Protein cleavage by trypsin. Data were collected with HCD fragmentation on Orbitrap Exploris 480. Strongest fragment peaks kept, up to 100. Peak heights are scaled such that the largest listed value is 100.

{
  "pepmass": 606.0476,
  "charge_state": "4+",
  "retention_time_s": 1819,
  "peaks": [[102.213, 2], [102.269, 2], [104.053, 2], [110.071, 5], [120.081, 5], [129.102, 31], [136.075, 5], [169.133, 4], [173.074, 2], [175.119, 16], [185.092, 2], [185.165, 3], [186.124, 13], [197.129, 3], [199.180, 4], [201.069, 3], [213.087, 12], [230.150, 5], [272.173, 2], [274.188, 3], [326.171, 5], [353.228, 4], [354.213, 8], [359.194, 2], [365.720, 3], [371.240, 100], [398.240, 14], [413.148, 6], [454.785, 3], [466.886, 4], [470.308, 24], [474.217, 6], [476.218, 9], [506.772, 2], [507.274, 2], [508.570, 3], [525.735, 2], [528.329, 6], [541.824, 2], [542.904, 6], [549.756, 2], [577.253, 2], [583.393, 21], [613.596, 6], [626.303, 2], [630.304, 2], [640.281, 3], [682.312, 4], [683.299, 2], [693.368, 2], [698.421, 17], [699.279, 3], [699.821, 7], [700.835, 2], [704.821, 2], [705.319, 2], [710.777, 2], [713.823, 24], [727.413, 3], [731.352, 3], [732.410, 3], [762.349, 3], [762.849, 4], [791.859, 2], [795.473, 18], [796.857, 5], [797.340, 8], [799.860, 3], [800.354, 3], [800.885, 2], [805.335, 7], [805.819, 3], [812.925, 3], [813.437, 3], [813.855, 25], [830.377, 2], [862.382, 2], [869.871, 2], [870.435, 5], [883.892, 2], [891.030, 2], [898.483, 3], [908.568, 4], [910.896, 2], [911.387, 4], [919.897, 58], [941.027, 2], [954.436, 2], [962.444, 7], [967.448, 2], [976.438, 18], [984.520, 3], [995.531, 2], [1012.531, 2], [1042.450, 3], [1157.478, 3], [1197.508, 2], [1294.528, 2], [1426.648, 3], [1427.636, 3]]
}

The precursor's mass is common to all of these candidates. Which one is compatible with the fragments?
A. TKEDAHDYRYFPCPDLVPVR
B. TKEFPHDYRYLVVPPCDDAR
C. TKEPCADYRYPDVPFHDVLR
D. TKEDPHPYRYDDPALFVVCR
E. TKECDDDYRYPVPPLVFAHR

TKEDAHDYRYFPCPDLVPVR, choice A. The matched b and y ions number 32 for A, 5 for B, 5 for C, 5 for D and 5 for E.

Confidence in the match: 0.99
Marked peaks: 110.071 (imm. H), 120.081 (imm. F), 136.075 (imm. Y), 169.133 (int(VP-28)), 173.074 (int(PC-28)), 175.119 (y1), 185.092 (int(PD-28)), 186.124 (y3(2+)), 197.129 (int(VP)), 201.069 (int(PC)), 213.087 (int(PD)), 230.150 (b2), 274.188 (y2), 326.171 (int(PDL)), 353.228 (y3-18), 354.213 (y3-17), 359.194 (b3), 371.240 (y3), 398.240 (y7(2+)), 413.148 (int(PCPD)), 470.308 (y4), 474.217 (b4), 476.218 (b11(3+)), 508.570 (b12(3+)), 542.904 (b13(3+)), 549.756 (b9-18(2+)), 583.393 (y5), 613.596 (b15(3+)), 626.303 (y15(3+)), 630.304 (int(YRYF)), 640.281 (b10(2+)), 682.312 (b6), 698.421 (y6), 704.821 (b11-18(2+)), 705.319 (b11-17(2+)), 713.823 (b11(2+)), 731.352 (y18(3+)), 762.349 (b12(2+)), 762.849 (b12(2+) iso1), 795.473 (y7), 797.340 (b7), 805.335 (b13-17(2+)), 812.925 (y13(2+)), 813.855 (b13(2+)), 862.382 (b14(2+)), 870.435 (y14(2+)), 898.483 (y8), 910.896 (b15-18(2+)), 911.387 (b15-17(2+)), 919.897 (b15(2+)), 976.438 (b16(2+)), 995.531 (y9), 1426.648 (b11)